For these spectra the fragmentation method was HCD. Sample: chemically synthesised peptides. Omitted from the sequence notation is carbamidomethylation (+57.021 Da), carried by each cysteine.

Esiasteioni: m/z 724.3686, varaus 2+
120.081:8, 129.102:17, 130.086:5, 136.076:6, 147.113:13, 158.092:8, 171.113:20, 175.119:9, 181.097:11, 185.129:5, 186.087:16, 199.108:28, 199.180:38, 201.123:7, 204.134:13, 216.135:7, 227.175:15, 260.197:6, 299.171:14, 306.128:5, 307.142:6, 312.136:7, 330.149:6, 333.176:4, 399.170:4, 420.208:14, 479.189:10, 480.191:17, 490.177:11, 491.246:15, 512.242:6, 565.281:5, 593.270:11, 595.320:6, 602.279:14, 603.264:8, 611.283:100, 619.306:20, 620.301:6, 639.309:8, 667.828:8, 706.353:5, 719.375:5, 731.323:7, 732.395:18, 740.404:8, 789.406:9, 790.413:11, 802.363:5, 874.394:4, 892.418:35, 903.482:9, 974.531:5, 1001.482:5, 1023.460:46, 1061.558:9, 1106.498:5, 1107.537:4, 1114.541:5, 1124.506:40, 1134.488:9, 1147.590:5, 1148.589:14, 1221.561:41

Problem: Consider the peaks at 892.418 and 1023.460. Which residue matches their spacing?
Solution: Observed 131.042, residue mass 131.040, matched to methionine (M).

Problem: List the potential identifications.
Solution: LLPTMCIQASEGK (99%)

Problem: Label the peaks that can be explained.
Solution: y11++ (611.283), y9 (1023.460), y11 (1221.561), y10 (1124.506), a2 (199.180), y8 (892.418), internal PT (199.108), internal PT-CO (171.113), y6 (619.306), y7 (732.395), y1-H2O (129.102), b2 (227.175), y5 (491.246), y6-NH3 (602.279), y4 (420.208), y2 (204.134), y1 (147.113), internal PT-H2O (181.097), internal PTMC (490.177), y12++ (667.828), internal PTMCI (603.264), internal PTMCIQ (731.323), internal PTM-H2O (312.136), internal PTM (330.149), y1-NH3 (130.086), y10-H2O (1106.498), y3 (333.176)

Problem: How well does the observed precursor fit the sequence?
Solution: Since the calculated m/z is 724.3678, the error works out to +1.1 ppm.